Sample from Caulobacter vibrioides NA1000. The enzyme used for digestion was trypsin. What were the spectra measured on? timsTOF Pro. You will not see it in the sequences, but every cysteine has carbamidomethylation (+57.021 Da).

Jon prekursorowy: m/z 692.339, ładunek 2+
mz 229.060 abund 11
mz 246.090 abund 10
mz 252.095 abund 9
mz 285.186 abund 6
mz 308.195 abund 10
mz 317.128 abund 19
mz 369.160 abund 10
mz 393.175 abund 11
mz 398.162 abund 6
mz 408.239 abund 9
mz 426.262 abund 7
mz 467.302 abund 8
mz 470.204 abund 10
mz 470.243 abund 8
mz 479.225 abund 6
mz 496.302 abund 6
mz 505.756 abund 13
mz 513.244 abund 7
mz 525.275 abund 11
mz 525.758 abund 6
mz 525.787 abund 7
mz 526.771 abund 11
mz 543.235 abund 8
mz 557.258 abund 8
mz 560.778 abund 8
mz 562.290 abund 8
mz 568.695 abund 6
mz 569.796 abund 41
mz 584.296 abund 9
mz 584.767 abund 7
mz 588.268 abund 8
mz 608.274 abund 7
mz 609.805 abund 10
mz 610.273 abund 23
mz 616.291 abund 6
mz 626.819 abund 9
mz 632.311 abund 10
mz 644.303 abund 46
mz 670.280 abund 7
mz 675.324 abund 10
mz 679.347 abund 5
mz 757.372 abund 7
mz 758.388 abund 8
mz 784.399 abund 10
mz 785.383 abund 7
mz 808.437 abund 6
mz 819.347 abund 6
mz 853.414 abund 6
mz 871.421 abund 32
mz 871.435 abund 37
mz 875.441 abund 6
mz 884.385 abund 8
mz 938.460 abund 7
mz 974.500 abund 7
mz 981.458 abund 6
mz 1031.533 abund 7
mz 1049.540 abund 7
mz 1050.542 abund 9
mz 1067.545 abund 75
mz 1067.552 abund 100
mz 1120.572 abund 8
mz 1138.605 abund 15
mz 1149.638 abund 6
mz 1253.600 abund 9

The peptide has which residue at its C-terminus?
That is lysine (K).

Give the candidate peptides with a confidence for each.
MNAPVNLSSDAHK
How sure: very strong
Competing matches: none found

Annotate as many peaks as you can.
1067.545 y10, 644.303 y6, 569.796 y11 2+, 871.421 y8, 610.273 b6-NH3, 317.128 b3, 1138.605 y11, 229.060 b2-NH3, 525.275 y10-H2O 2+, 246.090 b2, 1050.542 y10-NH3, 626.819 y12 2+, 1120.572 y11-H2O, 470.243 y4, 557.258 y5, 1049.540 y10-H2O, 757.372 y7, 513.244 b5, 525.758 y10-NH3 2+, 853.414 y8-H2O

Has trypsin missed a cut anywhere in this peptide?
No missed sites.

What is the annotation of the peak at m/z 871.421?
That's y8 at m/z 871.421, in other words the last 8 residues (NLSSDAHK), charge 1+.

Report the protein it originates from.
Probable coniferyl aldehyde dehydrogenase (calB, Q9A777), residues 1 to 13.

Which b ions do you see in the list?
b2, b3 and b5.